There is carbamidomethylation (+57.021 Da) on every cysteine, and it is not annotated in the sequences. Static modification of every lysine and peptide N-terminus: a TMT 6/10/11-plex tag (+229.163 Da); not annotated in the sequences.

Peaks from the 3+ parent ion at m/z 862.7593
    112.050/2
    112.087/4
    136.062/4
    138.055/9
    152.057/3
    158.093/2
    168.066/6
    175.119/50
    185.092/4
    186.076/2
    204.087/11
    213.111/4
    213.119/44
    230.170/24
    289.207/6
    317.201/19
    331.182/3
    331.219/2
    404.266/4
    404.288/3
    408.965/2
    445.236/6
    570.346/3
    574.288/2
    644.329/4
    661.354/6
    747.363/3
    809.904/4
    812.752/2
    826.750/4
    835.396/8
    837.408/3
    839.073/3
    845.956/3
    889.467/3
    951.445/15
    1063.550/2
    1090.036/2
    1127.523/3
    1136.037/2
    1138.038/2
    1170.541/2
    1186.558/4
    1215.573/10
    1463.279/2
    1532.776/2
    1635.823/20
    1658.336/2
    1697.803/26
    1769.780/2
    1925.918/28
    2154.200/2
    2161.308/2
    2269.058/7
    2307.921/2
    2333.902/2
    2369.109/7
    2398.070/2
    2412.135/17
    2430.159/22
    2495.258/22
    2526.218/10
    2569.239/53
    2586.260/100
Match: SPCYVDKNCDLDVACRR
Posterior probability: 90%
Mods: only the fixed ones
Molecular formula: C101[13C]8H178N30[15N]2O34S3
Error: +0.2 ppm
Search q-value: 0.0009
Protein: Aldehyde dehydrogenase, dimeric NADP-preferring (ALDH3A1, P30838)
Position in protein: 215-231
Neutral mass: 2585.256 Da
Order taken from the database: P2-C3, Y4-D6, K7-D10, L11-D12, V13-C15
Assigned peaks: 112.087 imm R-NH3 | 158.093 y1-NH3 | 175.119 y1 | 230.170 whole tag | 289.207 a1 | 317.201 b1 | 331.182 y5++ | 331.219 y2 | 445.236 y7++ | 574.288 b3 | 644.329 y5-NH3 | 661.354 y5 | 747.363 int DKNC | 809.904 y11-NH3++ | 889.467 y7 | 951.445 b6 | 1635.823 y11 | 1697.803 b10 | 1925.918 b12 | 2412.135 b16 | 2586.260 precursor

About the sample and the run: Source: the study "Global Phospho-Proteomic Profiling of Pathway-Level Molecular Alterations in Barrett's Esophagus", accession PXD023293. The sample was sourced from Homo sapiens. Sample conditions: material: esophageal biopsy; multiplexed: Barrett's esophagus, paired adjacent normal and non-Barrett's control biopsies. The proteins were cleaved with trypsin. The peptides were measured on Q Exactive HF-X. The peak lists were processed by MaxQuant, which moves fragments of known charge to their 1+ m/z.